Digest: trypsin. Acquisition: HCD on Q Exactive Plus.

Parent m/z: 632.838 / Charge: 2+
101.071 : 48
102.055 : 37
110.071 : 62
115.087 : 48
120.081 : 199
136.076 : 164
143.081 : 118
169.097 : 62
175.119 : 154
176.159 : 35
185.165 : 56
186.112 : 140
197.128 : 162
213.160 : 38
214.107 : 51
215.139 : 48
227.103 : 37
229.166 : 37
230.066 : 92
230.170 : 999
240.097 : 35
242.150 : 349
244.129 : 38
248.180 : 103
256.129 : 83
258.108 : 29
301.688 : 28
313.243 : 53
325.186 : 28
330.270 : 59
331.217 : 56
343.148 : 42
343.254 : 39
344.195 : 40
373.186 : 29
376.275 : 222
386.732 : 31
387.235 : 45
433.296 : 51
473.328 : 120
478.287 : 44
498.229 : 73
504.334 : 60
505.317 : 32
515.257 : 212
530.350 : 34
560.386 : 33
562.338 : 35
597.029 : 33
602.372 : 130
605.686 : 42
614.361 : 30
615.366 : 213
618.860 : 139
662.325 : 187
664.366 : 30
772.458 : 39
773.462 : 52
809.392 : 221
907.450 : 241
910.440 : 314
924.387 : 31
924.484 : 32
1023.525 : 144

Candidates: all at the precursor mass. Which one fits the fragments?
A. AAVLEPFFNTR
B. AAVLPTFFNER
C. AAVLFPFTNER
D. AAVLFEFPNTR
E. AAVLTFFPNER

Answer: E
The number of matched b and y ions is 5 for A, 5 for B, 5 for C, 5 for D and 8 for E.

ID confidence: 99%
Fragment annotation:
imm. E 102.055
a2 115.087
imm. F 120.081
b2 143.081
y1 175.119
b3 242.150
y4-NH3 498.229
y4 515.257
y5 662.325
y6 809.392
y7 910.440
y8 1023.525